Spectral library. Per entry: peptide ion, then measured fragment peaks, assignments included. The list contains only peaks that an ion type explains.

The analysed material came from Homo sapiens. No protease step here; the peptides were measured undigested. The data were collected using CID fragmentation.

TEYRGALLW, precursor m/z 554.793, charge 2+
205.10 19 y1
231.10 4 b2
318.18 14 y2
431.26 2 y3
443.74 6 b8-H2O++
452.75 5 b8++
678.32 8 b6
791.41 28 b7
878.49 14 y7
904.49 100 b8
Probability correct: 99%

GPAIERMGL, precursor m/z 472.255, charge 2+
155.08 9 b2
189.12 4 y2
226.12 26 b3
311.21 34 a4
320.16 5 y3
339.20 19 b4
395.22 2 y7++
406.71 6 b8++
443.74 4 y8++
450.23 4 b5-H2O
459.24 2 y4-NH3
476.26 7 y4
587.30 3 y5-H2O
605.31 100 y5
624.35 12 b6
718.39 44 y6
755.39 12 b7
789.43 25 y7
812.41 3 b8
Probability correct: 99%

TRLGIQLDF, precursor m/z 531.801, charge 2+
166.09 19 y1
229.12 12 int LD
241.13 10 b2-NH3
242.15 4 int IQ
258.16 19 b2
263.10 7 y2-H2O
281.11 41 y2
326.20 3 b6-H2O++
335.21 4 b6++
357.18 7 int QLD
371.24 4 b3
382.74 3 b7-H2O++
391.75 8 b7++
394.20 16 y3
428.26 5 b4
440.26 8 b8-H2O++
449.26 100 b8++
504.25 15 y4-H2O
513.35 3 a5
522.26 5 y4
522.80 7 prec-H2O++
541.35 57 b5
669.41 67 b6
782.49 85 b7
805.45 34 y7
897.52 76 b8
Probability correct: 99%